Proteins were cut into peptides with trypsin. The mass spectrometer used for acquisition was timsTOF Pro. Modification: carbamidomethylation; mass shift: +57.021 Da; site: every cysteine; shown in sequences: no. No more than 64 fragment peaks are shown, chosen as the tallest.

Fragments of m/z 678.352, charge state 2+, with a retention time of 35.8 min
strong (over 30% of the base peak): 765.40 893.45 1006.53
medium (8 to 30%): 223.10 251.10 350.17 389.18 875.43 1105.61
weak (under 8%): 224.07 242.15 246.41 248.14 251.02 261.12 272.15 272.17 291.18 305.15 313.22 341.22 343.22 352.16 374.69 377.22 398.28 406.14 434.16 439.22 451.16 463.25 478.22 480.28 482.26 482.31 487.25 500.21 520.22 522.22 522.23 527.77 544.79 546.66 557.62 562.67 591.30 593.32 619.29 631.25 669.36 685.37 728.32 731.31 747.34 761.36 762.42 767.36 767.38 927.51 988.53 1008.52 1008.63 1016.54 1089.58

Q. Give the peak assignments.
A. 223.10: a2, 242.15: int(LQ), 251.10: b2, 341.22: int(VLQ), 350.17: b3, 374.69: y6-NH3++, 377.22: y3, 463.25: b4, 520.22: int(PYQM), 522.23: int(YQMV), 544.79: y9-NH3++, 669.36: parent-H2O++, 765.40: y6, 893.45: y7, 1006.53: y8, 1105.61: y9

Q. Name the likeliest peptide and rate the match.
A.
1. SYVLQPYQMVK (0.99)